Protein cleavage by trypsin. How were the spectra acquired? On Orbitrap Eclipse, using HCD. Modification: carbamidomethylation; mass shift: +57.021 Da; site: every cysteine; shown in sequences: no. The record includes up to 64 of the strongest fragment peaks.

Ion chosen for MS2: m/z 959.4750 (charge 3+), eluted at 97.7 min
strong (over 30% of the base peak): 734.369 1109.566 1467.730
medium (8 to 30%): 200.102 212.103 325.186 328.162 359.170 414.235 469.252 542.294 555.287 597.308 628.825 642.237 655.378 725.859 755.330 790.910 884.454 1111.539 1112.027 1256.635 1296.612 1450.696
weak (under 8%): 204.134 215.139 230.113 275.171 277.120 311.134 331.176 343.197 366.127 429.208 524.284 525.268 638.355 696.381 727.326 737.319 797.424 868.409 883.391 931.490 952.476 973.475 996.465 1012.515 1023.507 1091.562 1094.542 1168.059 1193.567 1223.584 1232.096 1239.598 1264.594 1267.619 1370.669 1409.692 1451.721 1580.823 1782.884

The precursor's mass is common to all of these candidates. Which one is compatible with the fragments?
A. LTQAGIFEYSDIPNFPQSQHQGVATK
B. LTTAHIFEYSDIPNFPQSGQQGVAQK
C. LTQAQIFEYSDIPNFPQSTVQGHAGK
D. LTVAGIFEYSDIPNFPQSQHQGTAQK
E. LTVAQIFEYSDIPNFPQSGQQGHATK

C = LTQAQIFEYSDIPNFPQSTVQGHAGK.

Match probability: 0.99
Peak identities:
internal QA: 200.10
y2: 204.13
internal PN: 212.10
b2: 215.14
internal TQ: 230.11
y3: 275.17
internal FE: 277.12
b3-H2O: 325.19
internal QAQ: 328.16
b3: 343.20
internal PNF: 359.17
internal YSD: 366.13
b4: 414.24
internal TQAQ: 429.21
y5: 469.25
b5-H2O: 524.28
b5-NH3: 525.27
b5: 542.29
y11++: 555.29
y6: 597.31
y12++: 628.83
b6-NH3: 638.36
b6: 655.38
y7: 696.38
y14-NH3++: 725.86
y14++: 734.37
y15++: 790.91
y8: 797.42
y9: 884.45
b8: 931.49
y18++: 973.48
y10: 1012.52
y11-H2O: 1091.56
b9: 1094.54
y11: 1109.57
y20++: 1111.54
y21++: 1168.06
y22-NH3++: 1223.58
y22++: 1232.10
y12-NH3: 1239.60
y12: 1256.64
y23++: 1267.62
b11: 1296.61
y13: 1370.67
b12: 1409.69
y14-NH3: 1450.70
y14: 1467.73
y15: 1580.82
y17: 1782.88